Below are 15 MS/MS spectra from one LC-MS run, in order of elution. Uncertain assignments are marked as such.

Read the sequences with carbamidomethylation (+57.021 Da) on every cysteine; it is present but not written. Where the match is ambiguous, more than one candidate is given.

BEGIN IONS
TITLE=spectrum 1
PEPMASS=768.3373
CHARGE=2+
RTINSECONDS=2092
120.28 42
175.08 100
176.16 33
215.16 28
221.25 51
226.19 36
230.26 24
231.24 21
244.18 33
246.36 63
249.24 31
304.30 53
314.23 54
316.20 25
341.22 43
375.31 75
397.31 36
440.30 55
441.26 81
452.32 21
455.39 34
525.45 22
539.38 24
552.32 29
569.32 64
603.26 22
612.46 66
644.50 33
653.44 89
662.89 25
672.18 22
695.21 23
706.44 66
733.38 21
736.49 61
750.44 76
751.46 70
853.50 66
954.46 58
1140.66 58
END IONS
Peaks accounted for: y1 +R at 175.08; y2 +E at 304.30; y3 +H at 441.26; y4 +Q at 569.32; y5 +H at 706.44; y6 +F at 853.50; y7 +T at 954.46; y9 +GE at 1140.66; y10^2+ +M[+15.9949] at 644.50; y11^2+ +T at 695.21; b2 +FT at 249.24; y4-NH3 at 552.32; b9-H2O^2+ at 539.38; a2 at 221.25
Matches: {"FTM[+15.9949]GETFHQHER": 0.99}
Intensity explained: 40%
Cleavages seen: 10 of 11
Observed mass: 1534.660 Da

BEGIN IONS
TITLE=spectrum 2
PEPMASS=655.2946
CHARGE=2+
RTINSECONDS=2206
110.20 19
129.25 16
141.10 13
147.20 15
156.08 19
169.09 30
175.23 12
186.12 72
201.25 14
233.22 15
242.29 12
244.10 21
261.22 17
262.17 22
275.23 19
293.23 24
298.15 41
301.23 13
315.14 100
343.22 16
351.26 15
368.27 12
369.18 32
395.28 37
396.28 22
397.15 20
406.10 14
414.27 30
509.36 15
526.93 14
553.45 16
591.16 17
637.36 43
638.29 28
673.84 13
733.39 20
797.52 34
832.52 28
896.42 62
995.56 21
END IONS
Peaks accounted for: y1 +H at 156.08; y2 +H at 293.23; y4 +M[+15.9949]L at 553.45; y6 +DE at 797.52; y7 +V at 896.42; y8 +V at 995.56; b2 +AN at 186.12; b3 +E at 315.14; b4 +V at 414.27; y2-H2O at 275.23; b2-NH3 at 169.09; b3-NH3 at 298.15; imm(H) at 110.20
Matches: {"ANEVVDEM[+15.9949]LHH": 0.99}
Intensity explained: 48%
Cleavages seen: 7 of 10
Observed mass: 1308.575 Da

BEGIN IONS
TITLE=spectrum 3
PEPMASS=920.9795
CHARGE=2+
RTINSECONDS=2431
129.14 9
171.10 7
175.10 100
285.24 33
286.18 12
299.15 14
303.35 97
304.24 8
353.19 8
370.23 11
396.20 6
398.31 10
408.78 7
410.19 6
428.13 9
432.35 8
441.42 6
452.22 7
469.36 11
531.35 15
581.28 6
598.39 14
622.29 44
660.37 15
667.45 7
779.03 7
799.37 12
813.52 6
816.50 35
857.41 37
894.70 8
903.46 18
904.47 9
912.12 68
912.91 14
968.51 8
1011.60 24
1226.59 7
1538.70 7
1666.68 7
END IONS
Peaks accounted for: y1 +R at 175.10; y2 +K at 303.35; y3 +E at 432.35; y4 +V at 531.35; y5 +E at 660.37; y6 +R at 816.50; y10^2+ at 622.29; y13^2+ +LAE at 779.03; b2 +VA at 171.10; b3 +N at 285.24; b4 +L at 398.31; b5 +A at 469.36; b6 +E at 598.39; b8 +SQ at 813.52; b14 at 1538.70; y6-NH3 at 799.37; y8-NH3 at 1011.60; y10-NH3 at 1226.59; b5-NH3 at 452.22; b6-NH3 at 581.28; b7-H2O at 667.45; a4 at 370.23; a5 at 441.42; precursor-H2O^2+ at 912.12
Matches: {"VANLAESQPDREVEKR": 0.99}
Intensity explained: 76%
Cleavages seen: 12 of 15
Observed mass: 1839.944 Da

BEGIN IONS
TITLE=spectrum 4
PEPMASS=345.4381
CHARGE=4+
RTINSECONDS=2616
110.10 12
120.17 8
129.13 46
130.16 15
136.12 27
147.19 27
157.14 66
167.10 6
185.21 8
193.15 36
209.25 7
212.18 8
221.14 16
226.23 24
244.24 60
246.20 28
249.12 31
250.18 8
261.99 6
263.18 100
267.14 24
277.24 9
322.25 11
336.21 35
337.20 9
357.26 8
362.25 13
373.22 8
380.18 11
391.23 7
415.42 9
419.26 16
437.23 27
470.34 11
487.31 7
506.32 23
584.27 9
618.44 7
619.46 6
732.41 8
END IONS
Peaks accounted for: y1 +K at 147.19; y2 +V at 246.20; y5 +KED at 618.44; y6 +N at 732.41; y7^2+ +P at 415.42; y7^3+ at 277.24; b2 +EH at 267.14; b3 +L at 380.18; b4 +G at 437.23; y1-H2O at 129.13; b2-H2O at 249.12; b3-H2O at 362.25; b4-H2O at 419.26; imm(H) at 110.10
Matches: {"EHLGLPNKEDVK": 0.99}
Intensity explained: 34%
Cleavages seen: 8 of 11
Observed mass: 1377.723 Da

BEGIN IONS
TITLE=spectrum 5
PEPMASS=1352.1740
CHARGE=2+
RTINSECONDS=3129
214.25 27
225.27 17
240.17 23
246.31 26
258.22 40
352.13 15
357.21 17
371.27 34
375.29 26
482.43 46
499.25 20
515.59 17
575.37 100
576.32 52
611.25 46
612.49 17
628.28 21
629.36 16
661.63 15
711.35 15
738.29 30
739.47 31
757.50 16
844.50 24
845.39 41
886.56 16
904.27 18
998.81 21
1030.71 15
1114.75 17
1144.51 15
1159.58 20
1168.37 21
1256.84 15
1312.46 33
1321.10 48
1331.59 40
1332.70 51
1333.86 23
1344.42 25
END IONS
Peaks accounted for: y2 +VK at 246.31; y3 +E at 375.29; y5 +TV at 575.37; y8 +PGD at 844.50; y12 at 1331.59; b3 +QLE at 371.27; b4 +Q at 499.25; b5 +E at 628.28; b9 at 1159.58; y3-H2O at 357.21; b2-NH3 at 225.27; b5-NH3 at 611.25; b6-H2O at 738.29; a2 at 214.25
Matches: {"QLEQEQM[+15.9949]KQNVPSFRPGDTVEVK": 0.90}
Intensity explained: 40%
Cleavages seen: 9 of 22
Observed mass: 2702.333 Da

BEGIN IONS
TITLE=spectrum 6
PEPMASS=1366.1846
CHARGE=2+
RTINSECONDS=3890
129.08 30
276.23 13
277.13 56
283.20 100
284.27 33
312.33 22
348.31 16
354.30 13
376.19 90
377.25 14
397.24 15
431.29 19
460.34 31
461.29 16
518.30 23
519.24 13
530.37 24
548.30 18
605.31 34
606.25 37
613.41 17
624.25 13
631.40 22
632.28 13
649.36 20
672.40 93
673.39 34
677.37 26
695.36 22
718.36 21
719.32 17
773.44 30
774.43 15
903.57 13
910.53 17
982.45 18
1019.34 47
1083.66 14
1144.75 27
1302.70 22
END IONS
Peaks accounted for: y2 +EK at 276.23; y4 +AL at 460.34; y6 +PD at 672.40; y7 +T at 773.44; y8 +H at 910.53; y10 +YA at 1144.75; y19^2+ at 1019.34; b2 +M[+15.9949]E at 277.13; b3 +V at 376.19; b5 +FT at 624.25; b6 +A at 695.36; y1-H2O at 129.08; b5-H2O at 606.25; b6-H2O at 677.37; a3 at 348.31; b3 isotope at 377.25; y6 isotope at 673.39
Matches: {"M[+15.9949]EVFTAPGKPTVVVDYAHTPDALEK": 0.90}
Intensity explained: 53%
Cleavages seen: 10 of 24
Observed mass: 2730.355 Da

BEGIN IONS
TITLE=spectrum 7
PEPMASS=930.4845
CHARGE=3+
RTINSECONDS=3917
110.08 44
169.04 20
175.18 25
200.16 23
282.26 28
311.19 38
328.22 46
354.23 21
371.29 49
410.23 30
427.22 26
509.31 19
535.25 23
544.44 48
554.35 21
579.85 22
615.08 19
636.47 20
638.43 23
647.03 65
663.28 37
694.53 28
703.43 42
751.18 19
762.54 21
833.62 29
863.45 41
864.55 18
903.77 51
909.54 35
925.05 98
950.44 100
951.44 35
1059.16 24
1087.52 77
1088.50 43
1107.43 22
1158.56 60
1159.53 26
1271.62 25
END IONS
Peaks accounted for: y1 +R at 175.18; y3 +PV at 371.29; y5 +YE at 663.28; y6 +V at 762.54; y7 +T at 863.45; y8 +S at 950.44; y9 +H at 1087.52; y9^2+ at 544.44; y10 +A at 1158.56; y11 +I at 1271.62; y11^2+ at 636.47; y15^2+ at 833.62; y19^2+ at 1059.16; b2 +QA at 200.16; b3 +Q at 328.22; b4 +V at 427.22; b12^2+ at 647.03; b13^2+ +L at 703.43; y3-NH3 at 354.23; b4-NH3 at 410.23; b5-NH3 at 509.31; b10-NH3 at 1107.43; b13-H2O^2+ at 694.53; y10^2+ or y16^3+ at 579.85; b14-H2O^2+ or b14-NH3^2+ at 751.18; imm(H) at 110.08; y7 isotope at 864.55; y8 isotope at 951.44; y9 isotope at 1088.50; y10 isotope at 1159.53
Matches: {"QAQVVM[+15.9949]HDQAPALIIAHSTVYEPVR": 0.99}
Intensity explained: 75%
Cleavages seen: 16 of 24
Observed mass: 2788.432 Da

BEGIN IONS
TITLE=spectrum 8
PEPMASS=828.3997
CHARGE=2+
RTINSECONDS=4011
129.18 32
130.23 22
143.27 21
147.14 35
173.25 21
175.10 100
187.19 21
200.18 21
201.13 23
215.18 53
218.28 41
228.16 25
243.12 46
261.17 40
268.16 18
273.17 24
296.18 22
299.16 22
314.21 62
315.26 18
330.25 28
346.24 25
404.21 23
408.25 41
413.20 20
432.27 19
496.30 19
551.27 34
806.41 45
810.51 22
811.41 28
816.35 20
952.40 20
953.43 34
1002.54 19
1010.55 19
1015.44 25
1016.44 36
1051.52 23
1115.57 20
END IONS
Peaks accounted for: y1 +K at 147.14; y2 +A at 218.28; y4 +TL at 432.27; y8 at 806.41; y8^2+ at 404.21; y9 +M[+15.9949] at 953.43; b2 +IT at 215.18; b3 +D at 330.25; y1-H2O at 129.18; y2-H2O at 200.18; y2-NH3 at 201.13; y3-NH3 at 314.21; a2 at 187.19
Matches: {"ITDEMLM[+15.9949]SASETLAK": 0.90, "ITDEM[+15.9949]LMSASETLAK": 0.10}
The site of the modification is ambiguous.
Intensity explained: 37%
Cleavages seen: 7 of 14
Observed mass: 1654.785 Da

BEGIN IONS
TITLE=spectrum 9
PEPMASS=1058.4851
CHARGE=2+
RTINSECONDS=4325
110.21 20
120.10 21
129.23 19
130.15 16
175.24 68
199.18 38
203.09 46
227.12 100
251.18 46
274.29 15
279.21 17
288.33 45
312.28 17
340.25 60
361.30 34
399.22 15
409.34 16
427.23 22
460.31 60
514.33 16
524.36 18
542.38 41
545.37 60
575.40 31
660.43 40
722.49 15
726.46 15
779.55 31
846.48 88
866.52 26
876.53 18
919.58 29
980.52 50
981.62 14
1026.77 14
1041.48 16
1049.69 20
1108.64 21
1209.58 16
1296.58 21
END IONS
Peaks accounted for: y1 +R at 175.24; y2 +V at 274.29; y3 +S at 361.30; y4 +V at 460.31; y5 +D at 575.40; y6 +F at 722.49; y7 +G at 779.55; y8 +S at 866.52; y9 +N at 980.52; y10 +Q at 1108.64; y11 +T at 1209.58; y12 +S at 1296.58; y17^2+ at 919.58; b2 +FM at 279.21; a2 at 251.18; precursor-H2O^2+ at 1049.69; y9 isotope at 981.62
Matches: {"FMPELSDSTQNSGFDVSVR": 0.99}
Intensity explained: 40%
Cleavages seen: 13 of 18
Observed mass: 2114.956 Da

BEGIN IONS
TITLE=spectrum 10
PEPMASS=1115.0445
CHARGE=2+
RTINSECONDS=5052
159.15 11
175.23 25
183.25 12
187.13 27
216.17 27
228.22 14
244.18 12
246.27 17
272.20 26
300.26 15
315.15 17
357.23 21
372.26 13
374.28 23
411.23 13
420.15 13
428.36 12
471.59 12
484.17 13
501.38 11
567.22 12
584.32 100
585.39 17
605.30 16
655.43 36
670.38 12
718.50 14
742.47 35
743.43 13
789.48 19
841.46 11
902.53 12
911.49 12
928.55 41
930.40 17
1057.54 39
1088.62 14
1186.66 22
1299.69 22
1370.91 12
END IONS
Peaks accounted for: y1 +R at 175.23; y2 +A at 246.27; y3 +Q at 374.28; y5 +PI at 584.32; y6 +A at 655.43; y7 +S at 742.47; y8 +W at 928.55; y9 +E at 1057.54; y10 +E at 1186.66; y11 +L at 1299.69; b2 +DA at 187.13; b3 +L at 300.26; b5 +NS at 501.38; b10 at 930.40; y2-H2O at 228.22; y3-NH3 at 357.23; y8-NH3 at 911.49; b5-NH3 at 484.17; b7-NH3 at 670.38; b9-H2O at 841.46; a3 at 272.20; y5 isotope at 585.39; y7 isotope at 743.43
Matches: {"DALNSGETAALEEWSAPIQAR": 0.99}
Intensity explained: 70%
Cleavages seen: 13 of 20
Observed mass: 2228.074 Da

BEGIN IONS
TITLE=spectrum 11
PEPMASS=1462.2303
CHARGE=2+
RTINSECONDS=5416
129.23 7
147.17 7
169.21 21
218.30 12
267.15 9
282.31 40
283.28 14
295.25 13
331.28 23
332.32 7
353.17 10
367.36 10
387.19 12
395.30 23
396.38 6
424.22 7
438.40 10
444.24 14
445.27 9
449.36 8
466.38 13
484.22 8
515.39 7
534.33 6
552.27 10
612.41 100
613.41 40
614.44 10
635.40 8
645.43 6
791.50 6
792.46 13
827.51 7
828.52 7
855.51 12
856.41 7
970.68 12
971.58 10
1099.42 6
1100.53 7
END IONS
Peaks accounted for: y1 +K at 147.17; y2 +A at 218.30; y3 +L at 331.28; y4 +L at 444.24; y5 +A at 515.39; y6 +P at 612.41; y10 at 970.68; b2 +FF at 295.25; b3 +E at 424.22; b4 +Q at 552.27; b7 +M[+15.9949]GV at 855.51; y1-H2O at 129.23; b4-H2O at 534.33; a2 at 267.15; a7 at 827.51; y6 isotope at 613.41; b7 isotope at 856.41
Matches: {"FFEQM[+15.9949]GVPTHLSDYGLDGSTIPALLAK": 0.90}
Intensity explained: 52%
Cleavages seen: 11 of 26
Observed mass: 2922.446 Da

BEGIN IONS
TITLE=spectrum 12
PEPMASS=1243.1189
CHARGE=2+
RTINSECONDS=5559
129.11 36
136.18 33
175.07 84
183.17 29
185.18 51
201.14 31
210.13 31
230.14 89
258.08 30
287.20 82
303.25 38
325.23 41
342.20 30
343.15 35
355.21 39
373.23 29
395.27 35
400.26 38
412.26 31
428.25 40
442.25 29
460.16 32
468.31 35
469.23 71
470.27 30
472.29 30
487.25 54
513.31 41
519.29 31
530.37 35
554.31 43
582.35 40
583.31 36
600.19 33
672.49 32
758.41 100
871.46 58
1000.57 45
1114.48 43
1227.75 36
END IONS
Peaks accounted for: y1 +R at 175.07; y4 +LIA at 472.29; y6 +EA at 672.49; b4 at 400.26; b5 +S at 487.25; b6 +L at 600.19; y3-NH3 at 342.20; b2-NH3 at 183.17; b5-H2O at 469.23; b6-H2O at 582.35; imm(Y) at 136.18
Matches: {"QAAESLQQAYVAHVSDDEALIAR": 0.90}
Intensity explained: 28%
Cleavages seen: 6 of 22
Observed mass: 2484.223 Da

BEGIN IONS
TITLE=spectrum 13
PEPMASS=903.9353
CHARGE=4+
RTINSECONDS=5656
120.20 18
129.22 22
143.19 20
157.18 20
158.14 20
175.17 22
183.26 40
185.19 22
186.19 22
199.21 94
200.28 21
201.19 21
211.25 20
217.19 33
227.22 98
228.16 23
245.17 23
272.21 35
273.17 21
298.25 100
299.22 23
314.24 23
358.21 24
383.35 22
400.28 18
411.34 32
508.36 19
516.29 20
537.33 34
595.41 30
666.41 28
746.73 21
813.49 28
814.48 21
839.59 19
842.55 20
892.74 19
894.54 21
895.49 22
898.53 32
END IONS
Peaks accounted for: y1 +R at 175.17; y3 +PQ at 400.28; y4 +H at 537.33; y14^2+ at 839.59; b2^2+ +M[+15.9949]H at 143.19; y1-H2O at 157.18; y1-NH3 at 158.14; a3 at 358.21; imm(F) at 120.20
Matches: {"M[+15.9949]HTLLDNAQPLPEAFAVAPYYEM[+15.9949]ALAADHPQR": 0.60}
Observed mass: 3611.712 Da

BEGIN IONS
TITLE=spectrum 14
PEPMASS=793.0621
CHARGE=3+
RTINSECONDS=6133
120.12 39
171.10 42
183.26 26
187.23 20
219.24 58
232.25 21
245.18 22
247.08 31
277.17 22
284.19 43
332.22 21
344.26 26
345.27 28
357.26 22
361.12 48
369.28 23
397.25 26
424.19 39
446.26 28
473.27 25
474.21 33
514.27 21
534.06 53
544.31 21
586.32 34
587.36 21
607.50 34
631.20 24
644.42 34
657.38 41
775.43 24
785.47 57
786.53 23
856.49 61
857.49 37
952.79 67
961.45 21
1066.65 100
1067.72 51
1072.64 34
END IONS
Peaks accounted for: y2 +GR at 232.25; y3 +L at 345.27; y4 +Q at 473.27; y5 +L at 586.32; y6 +A at 657.38; y7 +Q at 785.47; y8 +A at 856.49; y10 +PL at 1066.65; y10^2+ at 534.06; y11^2+ +M[+15.9949] at 607.50; b6 at 631.20; b18^2+ at 952.79; b5-H2O at 514.27; imm(F) at 120.12; y7 isotope at 786.53; y8 isotope at 857.49; y10 isotope at 1067.72
Matches: {"ASEDEVSAVFEM[+15.9949]PLAQALQLGR": 0.90}
Intensity explained: 51%
Cleavages seen: 10 of 21
Observed mass: 2376.164 Da

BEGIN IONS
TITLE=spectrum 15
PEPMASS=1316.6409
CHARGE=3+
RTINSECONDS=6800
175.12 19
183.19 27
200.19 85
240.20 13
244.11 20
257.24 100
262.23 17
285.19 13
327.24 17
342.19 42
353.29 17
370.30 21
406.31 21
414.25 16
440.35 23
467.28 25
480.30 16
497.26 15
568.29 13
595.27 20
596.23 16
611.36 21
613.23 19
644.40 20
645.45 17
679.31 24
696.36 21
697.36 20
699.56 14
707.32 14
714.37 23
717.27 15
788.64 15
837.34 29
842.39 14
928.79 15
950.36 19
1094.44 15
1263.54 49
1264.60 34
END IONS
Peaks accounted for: y1 +R at 175.12; y2 +S at 262.23; y4 +GS at 406.31; y8 at 837.34; y9 +L at 950.36; y12 +PSE at 1263.54; y20^2+ at 1094.44; b2 +AQ at 200.19; b3 +G at 257.24; b4 +I at 370.30; b6 +NE at 613.23; b7 +T at 714.37; y2-H2O at 244.11; b2-NH3 at 183.19; b3-NH3 at 240.20; b4-NH3 at 353.29; b5-NH3 at 467.28; b6-H2O at 595.27; a4 at 342.19; b7-H2O or y13^2+ at 696.36; y12 isotope at 1264.60
Matches: {"AQGINETLFM[+15.9949]ALITLESQENHSIQPSELSCALGSSR": 0.90}
Intensity explained: 67%
Cleavages seen: 12 of 35
Observed mass: 3946.901 Da

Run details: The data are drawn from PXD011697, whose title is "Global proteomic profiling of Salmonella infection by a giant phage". The sample: organism: Salmonella enterica serovar Typhimurium; material: cells; medium: M9CA medium with glucose. Proteins were digested with trypsin. Measured on Orbitrap Fusion Lumos. Fragment m/z values are accurate only to about 0.5.